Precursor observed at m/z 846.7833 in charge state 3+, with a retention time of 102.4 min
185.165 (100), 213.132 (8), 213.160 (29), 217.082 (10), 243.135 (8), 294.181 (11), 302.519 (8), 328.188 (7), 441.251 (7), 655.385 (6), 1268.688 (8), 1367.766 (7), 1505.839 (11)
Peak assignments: y2 +FK 294.181; y3 +F 441.251; y5 +TL 655.385; y11 1268.688; y12 +V 1367.766; b2 +VI 213.160; b3 +D 328.188; a2 185.165; int(DT) 217.082
Proposed peptides:
#1 VIDTYAAATQHVDQGLSLTLFFK [0.90]
Modified residues: none
Chemical formula: C117H180N28O35
Error: +4.5 ppm
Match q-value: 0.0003
Order not shown by the fragments: V1-I2, T4-H11, D13-L18, T19-L20, F22-K23

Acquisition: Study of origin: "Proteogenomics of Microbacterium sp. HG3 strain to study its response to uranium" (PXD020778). Sample origin: Microbacterium sp. Experimental condition: strain: HG3. Protein cleavage by trypsin. Mass spectrometer used: Q Exactive HF.